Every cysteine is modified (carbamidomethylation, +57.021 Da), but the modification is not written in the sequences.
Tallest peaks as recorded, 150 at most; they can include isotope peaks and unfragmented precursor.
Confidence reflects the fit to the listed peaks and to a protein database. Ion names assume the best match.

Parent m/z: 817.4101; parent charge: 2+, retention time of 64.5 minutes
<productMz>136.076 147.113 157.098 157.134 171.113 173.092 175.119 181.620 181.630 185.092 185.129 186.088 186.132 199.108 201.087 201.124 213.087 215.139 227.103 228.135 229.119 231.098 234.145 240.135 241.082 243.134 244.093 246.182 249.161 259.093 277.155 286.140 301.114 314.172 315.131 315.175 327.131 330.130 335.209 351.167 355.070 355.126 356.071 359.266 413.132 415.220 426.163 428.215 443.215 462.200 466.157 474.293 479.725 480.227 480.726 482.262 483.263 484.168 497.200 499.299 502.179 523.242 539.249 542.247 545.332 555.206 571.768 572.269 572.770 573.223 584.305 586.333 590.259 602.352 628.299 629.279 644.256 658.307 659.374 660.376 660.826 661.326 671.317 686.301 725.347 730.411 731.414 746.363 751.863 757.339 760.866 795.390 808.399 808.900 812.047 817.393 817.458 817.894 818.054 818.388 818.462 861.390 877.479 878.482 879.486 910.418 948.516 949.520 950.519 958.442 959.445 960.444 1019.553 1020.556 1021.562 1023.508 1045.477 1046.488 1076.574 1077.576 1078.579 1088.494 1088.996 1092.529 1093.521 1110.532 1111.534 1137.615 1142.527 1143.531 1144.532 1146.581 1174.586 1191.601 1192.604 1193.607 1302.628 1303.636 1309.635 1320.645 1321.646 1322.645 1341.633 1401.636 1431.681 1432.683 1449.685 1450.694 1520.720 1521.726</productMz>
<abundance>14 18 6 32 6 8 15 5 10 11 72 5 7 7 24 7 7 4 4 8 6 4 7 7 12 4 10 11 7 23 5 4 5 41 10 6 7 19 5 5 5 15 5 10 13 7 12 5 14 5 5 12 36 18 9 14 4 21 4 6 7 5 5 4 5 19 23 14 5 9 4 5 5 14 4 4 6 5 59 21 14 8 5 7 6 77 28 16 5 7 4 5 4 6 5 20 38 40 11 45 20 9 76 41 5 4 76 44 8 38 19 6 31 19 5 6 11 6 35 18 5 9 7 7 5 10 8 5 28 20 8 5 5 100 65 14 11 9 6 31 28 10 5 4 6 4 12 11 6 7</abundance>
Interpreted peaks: 147.113: y_1 +K | 246.182: y_2 +V | 359.266: y_3 +L | 474.293: y_4 +D | 545.332: y_5 +A | 602.352: y_6 +G | 659.374: y_7 +G | 730.411: y_8 +A | 877.479: y_9 +F | 948.516: y_10 +A | 1019.553: y_11 +A | 1076.574: y_12 +G | 1191.601: y_13 +N[Deamidated] | 1320.645: y_14 +E | 660.826: y_14^2 | 1449.685: y_15 +E | 725.347: y_15^2 | 1520.720: y_16 +A | 760.866: y_16^2 | 185.129: b_2 +IA | 314.172: b_3 +E | 443.215: b_4 +E | 686.301: b_7 +N[Deamidated]GA | 757.339: b_8 +A | 1174.586: y_13-17 | 1302.628: y_14-18 | 1431.681: y_15-18 | 751.863: y_16-18^2 | 157.134: a_2 | 415.220: a_4 | 658.307: a_7 | 808.399: precursor-18^2 | 808.900: precursor-17^2 | 173.092: internal AE-28 | 186.088: internal AGG | 201.087: internal AE | 201.124: internal DL-28 | 229.119: internal DL | 231.098: internal EE-28 | 241.082: internal EE-18 | 244.093: internal N[Deamidated]GA | 259.093: internal EE | 301.114: internal GGAD | 315.131: internal N[Deamidated]GAA | 330.130: internal AEE | 186.132: b_2 13C | 315.175: b_3 13C | 660.376: y_7 13C | 661.326: y_14^2 13C | 731.414: y_8 13C | 878.482: y_9 13C | 879.486: y_9 13C2 | 949.520: y_10 13C | 950.519: y_10 13C2 | 1020.556: y_11 13C | 1021.562: y_11 13C2 | 1077.576: y_12 13C | 1078.579: y_12 13C2 | 1192.604: y_13 13C | 1193.607: y_13 13C2 | 1303.636: y_14-18 13C | 1321.646: y_14 13C | 1322.645: y_14 13C2 | 1432.683: y_15-18 13C | 1450.694: y_15 13C | 1521.726: y_16 13C
Leading candidate: IAEEN[Deamidated]GAAFAGGADLVK
How sure: very high, 99%
PTMs: deamidation on N5
Monoisotopic mass: 1632.7995 Da
Precursor error: +3.8 ppm
Share of listed intensity explained: 60%
Backbone bonds with an ion: 16 of 16

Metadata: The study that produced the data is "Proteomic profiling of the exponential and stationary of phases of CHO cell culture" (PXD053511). This sample is of Cricetulus griseus origin. Digested with trypsin. Instrument: Orbitrap Eclipse (fragmentation by HCD).